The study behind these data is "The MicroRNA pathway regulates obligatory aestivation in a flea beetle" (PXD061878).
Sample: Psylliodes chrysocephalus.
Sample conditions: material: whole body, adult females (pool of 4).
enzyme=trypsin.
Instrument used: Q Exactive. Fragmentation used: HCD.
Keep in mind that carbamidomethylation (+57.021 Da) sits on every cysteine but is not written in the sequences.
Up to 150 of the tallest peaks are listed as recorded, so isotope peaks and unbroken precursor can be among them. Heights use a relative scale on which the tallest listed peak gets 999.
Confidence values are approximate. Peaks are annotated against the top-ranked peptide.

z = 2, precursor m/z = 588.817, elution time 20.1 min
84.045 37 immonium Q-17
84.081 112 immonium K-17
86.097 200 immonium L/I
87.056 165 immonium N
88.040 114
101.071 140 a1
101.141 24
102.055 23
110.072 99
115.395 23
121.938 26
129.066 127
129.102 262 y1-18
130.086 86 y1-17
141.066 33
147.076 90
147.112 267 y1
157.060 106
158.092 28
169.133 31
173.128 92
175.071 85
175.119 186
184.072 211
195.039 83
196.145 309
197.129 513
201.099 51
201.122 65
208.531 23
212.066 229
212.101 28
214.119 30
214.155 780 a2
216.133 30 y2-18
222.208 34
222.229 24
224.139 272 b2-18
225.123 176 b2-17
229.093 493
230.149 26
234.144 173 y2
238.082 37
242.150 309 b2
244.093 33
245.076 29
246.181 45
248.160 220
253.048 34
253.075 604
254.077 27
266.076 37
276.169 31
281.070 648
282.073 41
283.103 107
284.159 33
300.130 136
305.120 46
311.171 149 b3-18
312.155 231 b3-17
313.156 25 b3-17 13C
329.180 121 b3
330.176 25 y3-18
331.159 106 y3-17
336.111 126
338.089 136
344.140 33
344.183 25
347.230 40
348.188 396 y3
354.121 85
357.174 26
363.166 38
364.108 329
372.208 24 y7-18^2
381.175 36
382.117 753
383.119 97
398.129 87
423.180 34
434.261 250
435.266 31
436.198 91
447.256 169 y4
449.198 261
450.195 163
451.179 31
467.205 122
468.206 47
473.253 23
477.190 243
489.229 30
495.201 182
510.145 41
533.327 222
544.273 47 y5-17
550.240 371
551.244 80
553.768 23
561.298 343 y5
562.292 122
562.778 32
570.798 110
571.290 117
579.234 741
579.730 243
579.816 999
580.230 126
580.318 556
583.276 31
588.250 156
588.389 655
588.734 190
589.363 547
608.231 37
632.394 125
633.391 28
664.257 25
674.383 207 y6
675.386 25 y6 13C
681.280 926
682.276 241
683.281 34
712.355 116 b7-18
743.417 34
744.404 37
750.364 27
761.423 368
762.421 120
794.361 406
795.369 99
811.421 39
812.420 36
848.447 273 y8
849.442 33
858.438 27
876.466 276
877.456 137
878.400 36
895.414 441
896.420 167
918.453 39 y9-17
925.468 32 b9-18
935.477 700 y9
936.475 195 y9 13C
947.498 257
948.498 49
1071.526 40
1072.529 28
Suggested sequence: QLSSSLNVNSK
Conf.: 99%
Modifications: none | Formula: C48H85N15O19 | Calculated monoisotopic mass: 1175.6146 Da | Share of listed intensity explained: 26% | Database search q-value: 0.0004 | Species: Psylliodes chrysocephalus | Precursor neutral mass: 1175.619 Da | Order taken from the database: Q1-L2